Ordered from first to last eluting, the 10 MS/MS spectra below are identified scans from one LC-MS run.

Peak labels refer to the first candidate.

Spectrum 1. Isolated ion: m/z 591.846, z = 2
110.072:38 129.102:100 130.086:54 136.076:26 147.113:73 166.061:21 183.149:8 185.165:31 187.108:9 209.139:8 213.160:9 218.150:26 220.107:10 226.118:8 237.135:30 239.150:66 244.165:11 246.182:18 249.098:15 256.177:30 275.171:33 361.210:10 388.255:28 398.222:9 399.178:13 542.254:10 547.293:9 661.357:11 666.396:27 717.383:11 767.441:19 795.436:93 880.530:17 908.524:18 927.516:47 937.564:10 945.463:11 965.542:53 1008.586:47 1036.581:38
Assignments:
  129.102 y1-H2O
  130.086 y1-NH3
  147.113 y1
  218.150 y2
  239.150 b2-NH3
  256.177 b2
  275.171 y3
  388.255 y4
  398.222 b7(2+)
  666.396 b6
  717.383 y7
  767.441 a7
  795.436 b7
  880.530 a8
  908.524 b8
  927.516 y9
  965.542 b9
  1008.586 a10
  1036.581 b10
Sequence: VRPIAEELGAK (prob. 99%)

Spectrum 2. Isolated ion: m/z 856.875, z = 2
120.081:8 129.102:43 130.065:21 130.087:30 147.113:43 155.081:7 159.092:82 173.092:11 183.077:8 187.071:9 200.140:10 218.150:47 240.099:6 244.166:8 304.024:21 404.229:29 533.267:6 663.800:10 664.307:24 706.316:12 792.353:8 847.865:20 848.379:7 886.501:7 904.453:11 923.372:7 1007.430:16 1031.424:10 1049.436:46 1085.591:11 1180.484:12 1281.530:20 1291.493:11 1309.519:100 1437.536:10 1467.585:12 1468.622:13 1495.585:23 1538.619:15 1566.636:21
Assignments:
  129.102 y1-H2O
  130.087 y1-NH3
  147.113 y1
  159.092 immonium W
  173.092 a2
  183.077 b2-H2O
  187.071 internal-GE
  200.140 y2-H2O
  218.150 y2
  240.099 b3-H2O
  404.229 y3
  533.267 y4
  663.800 y10(2+)
  664.307 y5
  706.316 b6
  792.353 y13(2+)
  847.865 parent-H2O(2+)
  1007.430 y8
  1031.424 b9-H2O
  1049.436 b9
  1180.484 b10
  1281.530 a11
  1309.519 b11
  1495.585 b12
  1566.636 b13
Sequence: EAGEYRPMDMEWAK (prob. 99%)

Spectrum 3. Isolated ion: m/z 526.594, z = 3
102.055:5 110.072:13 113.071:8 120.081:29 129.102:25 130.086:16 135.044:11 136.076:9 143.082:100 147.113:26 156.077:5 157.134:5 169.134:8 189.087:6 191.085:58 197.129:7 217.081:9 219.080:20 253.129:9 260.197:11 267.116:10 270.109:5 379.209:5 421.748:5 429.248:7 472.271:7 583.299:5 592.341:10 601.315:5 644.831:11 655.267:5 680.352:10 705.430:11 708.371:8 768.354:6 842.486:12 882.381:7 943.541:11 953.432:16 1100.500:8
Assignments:
  102.055 immonium E
  110.072 immonium H
  120.081 immonium F
  129.102 y1-H2O
  130.086 y1-NH3
  147.113 y1
  189.087 internal-SE-CO
  191.085 a2
  217.081 internal-SE
  219.080 b2
  260.197 y2
  421.748 y7(2+)
  472.271 y8(2+)
  592.341 y5
  601.315 y10(2+)
  644.831 y11(2+)
  680.352 y12(2+)
  705.430 y6
  842.486 y7
  943.541 y8
Sequence: SMASEETHLNAFLK (prob. 99%)

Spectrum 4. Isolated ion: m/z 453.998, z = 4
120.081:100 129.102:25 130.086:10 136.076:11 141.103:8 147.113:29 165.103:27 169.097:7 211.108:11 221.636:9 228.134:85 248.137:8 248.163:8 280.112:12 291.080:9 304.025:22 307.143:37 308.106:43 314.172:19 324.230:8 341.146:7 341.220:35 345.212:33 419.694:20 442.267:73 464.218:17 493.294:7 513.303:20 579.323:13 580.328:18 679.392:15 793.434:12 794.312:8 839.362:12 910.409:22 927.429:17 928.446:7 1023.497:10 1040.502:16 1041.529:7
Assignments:
  120.081 immonium F
  129.102 y1-H2O
  130.086 y1-NH3
  141.103 internal-AP-CO
  147.113 y1
  169.097 internal-AP
  221.636 y4(2+)
  248.137 a2
  248.163 y2
  314.172 internal-EAI
  345.212 y3
  419.694 b8-H2O(2+)
  442.267 y4
  464.218 b9(2+)
  513.303 y5
  579.323 y11(2+)
  839.362 b8-NH3
  910.409 b9-NH3
  927.429 b9
  1023.497 b10-NH3
  1040.502 b10
Sequence: QFAATHAEAIFIAPPTK (prob. 99%)

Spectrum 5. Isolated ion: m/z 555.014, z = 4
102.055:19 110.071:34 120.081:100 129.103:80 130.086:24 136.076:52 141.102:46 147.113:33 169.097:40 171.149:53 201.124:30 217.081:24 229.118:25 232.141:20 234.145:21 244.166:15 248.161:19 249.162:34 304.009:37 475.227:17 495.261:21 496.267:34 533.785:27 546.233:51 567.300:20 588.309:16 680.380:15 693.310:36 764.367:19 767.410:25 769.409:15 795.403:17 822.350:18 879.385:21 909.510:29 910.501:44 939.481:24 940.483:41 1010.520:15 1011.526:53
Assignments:
  102.055 immonium E
  110.071 immonium H
  120.081 immonium F
  129.103 y1-H2O
  130.086 y1-NH3
  136.076 immonium Y
  147.113 y1
  234.145 y2
  546.233 b4
  693.310 b5
  764.367 y6
  822.350 b6
  879.385 y7
Sequence: MREEFEQFIKDYETHSK (prob. 90%)

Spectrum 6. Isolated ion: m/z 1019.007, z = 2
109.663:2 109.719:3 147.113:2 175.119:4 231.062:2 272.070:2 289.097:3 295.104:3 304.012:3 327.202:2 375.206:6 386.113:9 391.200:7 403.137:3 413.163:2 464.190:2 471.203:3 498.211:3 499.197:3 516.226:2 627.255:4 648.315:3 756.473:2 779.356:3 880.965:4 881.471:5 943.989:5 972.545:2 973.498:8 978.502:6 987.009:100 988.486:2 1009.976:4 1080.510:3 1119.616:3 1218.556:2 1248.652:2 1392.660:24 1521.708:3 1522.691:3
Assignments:
  175.119 y1
  756.473 y7
  880.965 y15(2+)
  881.471 y15(2+) 13C
  972.545 y9
  987.009 parent-CH4SO(2+)
  1119.616 y10
  1248.652 y11
Sequence: M[Oxidation]EINREEFSEVVVNIGR (prob. 90%)
Probably mixed in: QC[Carbamidomethyl]NLEPSQSTLMALC[Carbamidomethyl]ER (2+, m/z 1018.96): b2 289.097, b3 403.137, y3 464.190, b4 516.226, y5 648.315, y6 779.356, y9 1080.510, y12 1392.660, y13 1521.708

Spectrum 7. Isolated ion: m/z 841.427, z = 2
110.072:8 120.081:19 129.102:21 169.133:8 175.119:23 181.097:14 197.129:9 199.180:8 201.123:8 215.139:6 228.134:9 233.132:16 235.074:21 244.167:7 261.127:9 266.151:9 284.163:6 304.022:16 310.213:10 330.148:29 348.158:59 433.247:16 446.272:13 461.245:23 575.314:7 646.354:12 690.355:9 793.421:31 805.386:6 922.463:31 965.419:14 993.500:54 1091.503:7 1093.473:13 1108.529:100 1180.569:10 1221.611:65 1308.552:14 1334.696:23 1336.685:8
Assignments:
  120.081 immonium F
  175.119 y1
  201.123 b2
  233.132 internal-M[Oxidation]I-CO
  235.074 internal-SM[Oxidation]
  261.127 internal-M[Oxidation]I
  330.148 b3-H2O
  348.158 b3
  433.247 a4
  446.272 y4
  461.245 b4
  575.314 y5
  646.354 y6
  793.421 y7
  922.463 y8
  993.500 y9
  1091.503 y10-NH3
  1108.529 y10
  1221.611 y11
  1334.696 y12
Sequence: ISM[Oxidation]IIDAEFAETAVR (prob. 99%)
Probably mixed in: GGLFSQQC[Carbamidomethyl]DWESLR (2+, m/z 841.88): b3 228.134, y5 690.355, y6 805.386, y7 965.419, y8 1093.473

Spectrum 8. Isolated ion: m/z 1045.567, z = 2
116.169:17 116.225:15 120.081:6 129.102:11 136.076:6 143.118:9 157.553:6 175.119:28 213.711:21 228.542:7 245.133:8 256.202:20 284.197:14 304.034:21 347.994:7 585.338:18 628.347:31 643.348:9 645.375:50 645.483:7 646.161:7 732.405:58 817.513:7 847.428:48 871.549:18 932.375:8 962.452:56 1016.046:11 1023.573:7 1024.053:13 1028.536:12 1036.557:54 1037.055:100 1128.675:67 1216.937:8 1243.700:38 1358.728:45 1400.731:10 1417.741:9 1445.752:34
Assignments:
  120.081 immonium F
  136.076 immonium Y
  175.119 y1
  628.347 y5-NH3
  645.375 y5
  732.405 b6
  847.428 b7
  871.549 y7
  962.452 b8
  1036.557 parent-H2O(2+)
  1037.055 parent-NH3(2+)
  1128.675 y9
  1243.700 y10
  1358.728 y11
  1445.752 b12
Sequence: RVFITDDDKELLPPYLR (prob. 90%)

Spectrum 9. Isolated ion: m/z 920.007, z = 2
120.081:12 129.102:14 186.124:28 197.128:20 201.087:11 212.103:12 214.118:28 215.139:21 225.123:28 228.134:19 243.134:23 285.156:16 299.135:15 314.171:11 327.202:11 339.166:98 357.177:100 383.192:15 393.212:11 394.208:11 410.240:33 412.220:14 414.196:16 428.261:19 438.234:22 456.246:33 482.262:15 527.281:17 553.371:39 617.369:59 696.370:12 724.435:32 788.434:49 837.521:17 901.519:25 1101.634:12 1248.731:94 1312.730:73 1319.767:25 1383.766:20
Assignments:
  129.102 y1-H2O
  186.124 internal-NV-CO
  212.103 internal-PN
  214.118 internal-NV
  215.139 a2
  225.123 b2-H2O
  228.134 internal-LN
  243.134 b2
  285.156 internal-NVA
  299.135 internal-PNS
  327.202 internal-LNV
  339.166 b3-H2O
  357.177 b3
  412.220 internal-PNSL
  438.234 b4-H2O
  456.246 b4
  527.281 b5
  553.371 y5-CH4SO
  617.369 y5
  724.435 y7-CH4SO
  788.434 y7
  837.521 y8-CH4SO
  901.519 y8
  1101.634 y10
  1248.731 y12-CH4SO
  1312.730 y12
  1319.767 y13-CH4SO
  1383.766 y13
Sequence: ELNVAPNSLIGNPM[Oxidation]ILK (prob. 99%)

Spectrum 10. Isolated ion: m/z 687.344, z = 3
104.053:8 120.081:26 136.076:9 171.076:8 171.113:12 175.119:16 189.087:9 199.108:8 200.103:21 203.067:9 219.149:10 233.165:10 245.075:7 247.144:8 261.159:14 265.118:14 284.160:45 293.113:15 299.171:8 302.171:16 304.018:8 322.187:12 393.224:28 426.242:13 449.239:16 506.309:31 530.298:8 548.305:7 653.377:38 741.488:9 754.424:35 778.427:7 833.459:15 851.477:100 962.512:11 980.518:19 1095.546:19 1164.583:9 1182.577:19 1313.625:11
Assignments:
  104.053 immonium M
  120.081 immonium F
  171.076 b2-H2O
  171.113 internal-VA
  175.119 y1
  189.087 b2
  199.108 internal-PT
  200.103 internal-AQ
  203.067 internal-SD
  219.149 internal-FV-CO
  233.165 internal-LF-CO
  245.075 internal-DE
  247.144 internal-FV
  261.159 internal-LF
  284.160 b3-H2O
  299.171 internal-VAQ
  302.171 b3
  322.187 y2
  393.224 y3
  426.242 y7(2+)
  449.239 b4
  506.309 y4
  530.298 b5-H2O
  548.305 b5
  653.377 y5
  754.424 y6
  833.459 y7-H2O
  851.477 y7
  962.512 y8-H2O
  980.518 y8
  1095.546 y9
  1182.577 y10
  1313.625 y11
Sequence: STLFVAQMSDEPTFLAFR (prob. 99%)

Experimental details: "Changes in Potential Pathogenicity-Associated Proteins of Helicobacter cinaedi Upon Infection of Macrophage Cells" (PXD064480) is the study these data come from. The biological material was derived from Helicobacter cinaedi CCUG 18818 = ATCC BAA-847. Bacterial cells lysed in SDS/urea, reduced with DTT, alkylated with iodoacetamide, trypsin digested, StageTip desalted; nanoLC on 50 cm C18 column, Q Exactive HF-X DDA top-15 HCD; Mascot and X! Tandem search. Experimental condition: strain: ATCC BAA-847. Proteins were proteolysed with trypsin.